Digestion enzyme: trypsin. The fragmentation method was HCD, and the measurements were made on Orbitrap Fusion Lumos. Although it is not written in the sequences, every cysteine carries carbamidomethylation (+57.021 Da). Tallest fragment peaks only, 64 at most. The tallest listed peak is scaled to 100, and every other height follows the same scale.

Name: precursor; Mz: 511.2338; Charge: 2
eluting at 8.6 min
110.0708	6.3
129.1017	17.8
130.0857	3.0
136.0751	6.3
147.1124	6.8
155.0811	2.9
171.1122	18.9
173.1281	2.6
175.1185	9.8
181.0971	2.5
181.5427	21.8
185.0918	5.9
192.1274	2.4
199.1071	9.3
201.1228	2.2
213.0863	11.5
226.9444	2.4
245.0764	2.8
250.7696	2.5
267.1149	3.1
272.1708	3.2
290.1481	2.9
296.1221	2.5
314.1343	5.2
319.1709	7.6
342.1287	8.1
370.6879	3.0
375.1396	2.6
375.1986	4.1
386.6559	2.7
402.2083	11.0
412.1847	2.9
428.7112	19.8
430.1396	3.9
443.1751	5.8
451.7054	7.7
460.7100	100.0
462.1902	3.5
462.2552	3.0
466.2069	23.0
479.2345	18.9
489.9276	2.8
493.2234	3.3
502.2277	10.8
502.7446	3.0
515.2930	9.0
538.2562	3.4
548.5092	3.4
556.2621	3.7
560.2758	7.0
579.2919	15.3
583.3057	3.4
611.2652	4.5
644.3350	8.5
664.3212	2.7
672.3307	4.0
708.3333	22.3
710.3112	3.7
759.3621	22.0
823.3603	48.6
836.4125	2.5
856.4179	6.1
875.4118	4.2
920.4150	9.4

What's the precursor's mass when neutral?
First m/z − 1.00728, then × 2: 1020.453 Da.

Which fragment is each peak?
y1 175.12; y3 319.17; y4 466.21; y5 579.29; y5^2+ 290.15; y6 708.33; y7 823.36; y7^2+ 412.18; y8 920.42; y8^2+ 460.71; b2 199.11; b3 314.13; b4 443.18; b5 556.26; y4-CH4SO 402.21; y5-CH4SO 515.29; y6-CH4SO 644.34; y7-CH4SO 759.36; y8-CH4SO 856.42; y8-CH4SO^2+ 428.71; y8-H2O^2+ 451.71; b2-H2O 181.10; b3-H2O 296.12; b5-H2O 538.26; a2 171.11; precursor-CH4SO^2+ 479.23; precursor-H2O^2+ 502.23; internal PD-CO 185.09; internal PD 213.09; internal DE 245.08; internal PDE 342.13

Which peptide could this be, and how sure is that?
TPDEIM[Oxidation]SGR
Estimated confidence: 99%
Lower-ranked matches: n/a

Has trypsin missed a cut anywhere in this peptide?
There are none.

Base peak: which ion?
For m/z 460.7100, the assignment is y8^2+: the last 8 residues (PDEIMSGR), charge 2+.

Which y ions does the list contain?
y1, y3, y4, y5, y6, y7 and y8.

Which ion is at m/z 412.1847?
The peak at m/z 412.1847 is assigned to y7^2+, which represents the last 7 residues (DEIMSGR), charge 2+.